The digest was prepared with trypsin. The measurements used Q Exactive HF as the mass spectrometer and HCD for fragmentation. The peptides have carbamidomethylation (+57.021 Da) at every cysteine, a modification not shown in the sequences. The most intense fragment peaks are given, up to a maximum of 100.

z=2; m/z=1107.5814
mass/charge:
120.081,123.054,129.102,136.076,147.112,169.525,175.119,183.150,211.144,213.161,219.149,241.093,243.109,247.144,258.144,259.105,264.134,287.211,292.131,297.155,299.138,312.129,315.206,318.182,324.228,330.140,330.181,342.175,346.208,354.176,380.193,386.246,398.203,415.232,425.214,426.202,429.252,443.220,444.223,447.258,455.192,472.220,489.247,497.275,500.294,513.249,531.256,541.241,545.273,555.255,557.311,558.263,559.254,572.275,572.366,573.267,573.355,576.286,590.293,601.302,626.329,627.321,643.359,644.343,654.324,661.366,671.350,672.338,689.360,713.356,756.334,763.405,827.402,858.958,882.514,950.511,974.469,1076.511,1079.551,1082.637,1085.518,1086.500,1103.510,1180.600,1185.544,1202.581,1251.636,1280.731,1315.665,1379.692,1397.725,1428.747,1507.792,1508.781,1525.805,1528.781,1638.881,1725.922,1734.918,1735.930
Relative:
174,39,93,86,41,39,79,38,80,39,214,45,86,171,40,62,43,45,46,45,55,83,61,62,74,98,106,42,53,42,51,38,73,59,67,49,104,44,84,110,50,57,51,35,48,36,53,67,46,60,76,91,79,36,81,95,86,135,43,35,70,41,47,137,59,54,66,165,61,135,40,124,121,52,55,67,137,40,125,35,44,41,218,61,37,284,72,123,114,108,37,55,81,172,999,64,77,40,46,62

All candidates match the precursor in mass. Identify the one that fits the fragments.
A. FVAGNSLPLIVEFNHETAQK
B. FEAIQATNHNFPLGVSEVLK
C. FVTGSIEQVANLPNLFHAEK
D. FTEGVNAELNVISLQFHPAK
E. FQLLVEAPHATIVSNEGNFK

Answer A: FVAGNSLPLIVEFNHETAQK.

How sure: 0.99
Fragment matches: 120.081: imm F, 129.102: y1-H2O, 147.112: y1, 183.150: int LP-CO, 211.144: int LP, 213.161: int IV, 219.149: a2, 241.093: int GNS-H2O, 243.109: int AGN, 247.144: b2, 258.144: y2-NH3, 259.105: int GNS, 318.182: b3, 324.228: int LPL, 330.140: int AGNS, 342.175: int VAGN, 346.208: y3, 447.258: y4, 472.220: b5-NH3, 489.247: b5, 558.263: b6-H2O, 559.254: b6-NH3, 661.366: a7, 671.350: b7-H2O, 672.338: b7-NH3, 689.360: b7, 713.356: y6, 763.405: y13^2+, 827.402: y7, 974.469: y8, 1103.510: y9, 1185.544: y10-NH3, 1202.581: y10, 1315.665: y11, 1428.747: y12, 1507.792: y13-H2O, 1508.781: y13-NH3, 1525.805: y13, 1638.881: b15, 1725.922: y15